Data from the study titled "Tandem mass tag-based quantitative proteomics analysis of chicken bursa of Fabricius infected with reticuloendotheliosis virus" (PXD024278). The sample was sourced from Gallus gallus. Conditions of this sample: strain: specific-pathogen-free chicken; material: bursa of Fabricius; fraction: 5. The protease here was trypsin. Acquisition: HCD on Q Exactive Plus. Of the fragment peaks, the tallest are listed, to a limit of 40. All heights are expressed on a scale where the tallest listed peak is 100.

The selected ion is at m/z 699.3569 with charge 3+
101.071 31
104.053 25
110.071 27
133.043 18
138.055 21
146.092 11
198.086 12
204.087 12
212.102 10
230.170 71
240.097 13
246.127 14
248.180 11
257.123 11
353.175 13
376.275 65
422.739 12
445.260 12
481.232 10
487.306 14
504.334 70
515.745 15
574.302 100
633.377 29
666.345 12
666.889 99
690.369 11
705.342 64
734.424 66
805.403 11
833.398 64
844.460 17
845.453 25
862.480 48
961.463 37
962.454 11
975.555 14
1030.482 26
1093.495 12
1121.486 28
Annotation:
574.302	b3
230.170	tag ion
504.334	y2
734.424	y4
376.275	y1
705.342	b4
833.398	b5
862.480	y5
961.463	b6
101.071	Imm-Q
633.377	y3
1121.486	b7
845.453	y5-NH3
104.053	Imm-M
133.043	Imm-C(cam)
487.306	y2-NH3
975.555	y6
422.739	y5-H2O²⁺
1093.495	a7
445.260	b2
805.403	a5
257.123	int(QQ)
Best hit: [+229.1629]-NTEMQQC[+57.0215]IQTEQK[+229.1629]
Estimated confidence: high, 99%
PTMs: a TMT 6/10/11-plex tag on the N-terminus, carbamidomethylation on C7 and a TMT 6/10/11-plex tag on K13 | Chemical formula: C80[13C]8H148N22[15N]2O30S2 | Calculated mass: 2095.0444 Da | Precursor mass error: +2.1 ppm | Backbone bonds with an ion: 11 of 12 | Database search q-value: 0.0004 | Order not shown by the fragments: N1-T2